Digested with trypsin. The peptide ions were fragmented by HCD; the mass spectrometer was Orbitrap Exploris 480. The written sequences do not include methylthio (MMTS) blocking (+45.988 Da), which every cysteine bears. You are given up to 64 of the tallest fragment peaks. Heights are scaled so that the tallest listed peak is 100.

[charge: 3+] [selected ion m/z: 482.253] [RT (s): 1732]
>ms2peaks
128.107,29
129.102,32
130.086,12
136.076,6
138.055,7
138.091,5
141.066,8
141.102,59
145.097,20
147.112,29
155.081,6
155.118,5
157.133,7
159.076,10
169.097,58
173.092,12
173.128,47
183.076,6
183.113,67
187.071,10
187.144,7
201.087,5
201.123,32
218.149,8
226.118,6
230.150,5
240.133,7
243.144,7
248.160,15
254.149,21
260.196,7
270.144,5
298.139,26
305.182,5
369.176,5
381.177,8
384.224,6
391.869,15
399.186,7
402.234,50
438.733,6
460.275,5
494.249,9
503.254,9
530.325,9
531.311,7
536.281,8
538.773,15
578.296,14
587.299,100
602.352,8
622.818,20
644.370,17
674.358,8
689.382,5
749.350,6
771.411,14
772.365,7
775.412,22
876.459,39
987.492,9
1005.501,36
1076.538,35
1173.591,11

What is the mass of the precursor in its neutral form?
Subtract 1.00728 from the m/z and multiply the result by 3: 1443.737 Da.

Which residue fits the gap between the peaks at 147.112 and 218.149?
The residue mass of alanine (A) is 71.037, which matches the gap of 71.037.

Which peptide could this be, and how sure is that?
VTAPAETMNKPSAK (firm)

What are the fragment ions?
147.112 is y1+, 218.149 is y2+, 305.182 is y3+, 402.234 is y4+, 530.325 is y5+, 644.370 is y6+, 775.412 is y7+, 876.459 is y8+, 438.733 is y8++, 1005.501 is y9+, 503.254 is y9++, 1076.538 is y10+, 538.773 is y10++, 1173.591 is y11+, 587.299 is y11++, 391.869 is y11+++, 622.818 is y12++, 201.123 is b2+, 129.102 is y1-H2O+, 130.086 is y1-NH3+, 384.224 is y4-H2O+, 987.492 is y9-H2O+, 494.249 is y9-H2O++, 578.296 is y11-H2O++, 183.113 is b2-H2O+, 254.149 is b3-H2O+, 173.128 is a2+, 141.066 is internal SA-H2O, 141.102 is internal AP-CO, 145.097 is internal TA-CO, 155.081 is internal TA-H2O, 159.076 is internal SA, 169.097 is internal AP, 173.092 is internal TA, 183.076 is internal AE-H2O, 201.087 is internal AE, 240.133 is internal APA, 243.144 is internal NK, 270.144 is internal TAP, 298.139 is internal PAE, 369.176 is internal APAE, 399.186 is internal PAET